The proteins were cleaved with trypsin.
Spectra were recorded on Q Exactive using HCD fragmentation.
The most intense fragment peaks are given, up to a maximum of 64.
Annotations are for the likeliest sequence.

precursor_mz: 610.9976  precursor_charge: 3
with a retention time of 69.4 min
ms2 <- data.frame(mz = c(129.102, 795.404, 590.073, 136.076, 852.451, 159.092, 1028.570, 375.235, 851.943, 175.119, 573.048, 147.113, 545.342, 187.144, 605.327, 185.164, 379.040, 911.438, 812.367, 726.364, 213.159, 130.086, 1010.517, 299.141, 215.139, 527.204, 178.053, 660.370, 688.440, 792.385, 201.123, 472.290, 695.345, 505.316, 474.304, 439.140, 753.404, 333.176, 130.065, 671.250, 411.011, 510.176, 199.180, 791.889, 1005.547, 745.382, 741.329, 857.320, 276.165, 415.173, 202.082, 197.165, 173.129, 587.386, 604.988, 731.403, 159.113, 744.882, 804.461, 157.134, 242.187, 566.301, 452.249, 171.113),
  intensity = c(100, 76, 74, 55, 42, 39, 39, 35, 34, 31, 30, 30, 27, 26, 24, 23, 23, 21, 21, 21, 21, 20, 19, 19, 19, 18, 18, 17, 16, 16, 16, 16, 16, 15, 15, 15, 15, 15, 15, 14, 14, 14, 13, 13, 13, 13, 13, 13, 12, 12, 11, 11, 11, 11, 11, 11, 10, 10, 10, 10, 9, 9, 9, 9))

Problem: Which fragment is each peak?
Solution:
- 129.102: y1-H2O
- 795.404: y14++
- 852.451: y15++ isotope
- 851.943: y15++
- 147.113: y1
- 605.327: precursor-NH3+++
- 130.086: y1-NH3
- 695.345: y12++
- 333.176: y3
- 745.382: y13++ isotope
- 604.988: precursor-H2O+++
- 744.882: y13++
- 242.187: b2
- 566.301: y10++
- 452.249: y8++

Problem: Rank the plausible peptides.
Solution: {"KLTVEELDRITAEGEK": "99%"}

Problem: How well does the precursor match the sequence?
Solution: We calculate m/z 610.9984, so the error is -1.4 ppm.

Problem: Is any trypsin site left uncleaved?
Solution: 2 (after K1 and R9).

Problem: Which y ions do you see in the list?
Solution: y1, y3, y8, y10, y12, y13, y14 and y15.

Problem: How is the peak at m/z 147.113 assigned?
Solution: Assignment for m/z 147.113: y1, i.e. the last residue (K), charge 1+.